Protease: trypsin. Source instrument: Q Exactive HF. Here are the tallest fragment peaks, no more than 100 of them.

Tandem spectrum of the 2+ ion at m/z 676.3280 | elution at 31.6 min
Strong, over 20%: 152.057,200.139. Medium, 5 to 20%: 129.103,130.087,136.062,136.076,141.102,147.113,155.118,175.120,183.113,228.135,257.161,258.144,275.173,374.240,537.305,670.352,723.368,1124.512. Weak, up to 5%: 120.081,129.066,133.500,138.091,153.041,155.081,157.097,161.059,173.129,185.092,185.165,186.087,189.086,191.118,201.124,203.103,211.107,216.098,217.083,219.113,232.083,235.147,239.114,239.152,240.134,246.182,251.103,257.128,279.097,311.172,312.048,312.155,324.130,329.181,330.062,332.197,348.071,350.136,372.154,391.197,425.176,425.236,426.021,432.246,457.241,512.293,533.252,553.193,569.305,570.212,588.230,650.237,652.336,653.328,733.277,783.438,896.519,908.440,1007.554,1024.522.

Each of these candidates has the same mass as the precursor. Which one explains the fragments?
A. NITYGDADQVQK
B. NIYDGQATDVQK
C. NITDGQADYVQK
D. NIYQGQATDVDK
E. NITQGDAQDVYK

NITDGQADYVQK, labeled C.

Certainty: 0.99
Assigned peaks: 129.103: y1-18; 130.087: y1-17; 136.076: imm Y; 147.113: y1; 200.139: a2; 211.107: b2-17; 228.135: b2; 257.161: y2-18; 258.144: y2-17; 275.173: y2; 311.172: b3-18; 312.155: b3-17; 329.181: b3; 350.136: internal ADY; 372.154: internal DGQA; 374.240: y3; 391.197: internal YVQ; 537.305: y4; 652.336: y5; 723.368: y6; 908.440: y8; 1124.512: y10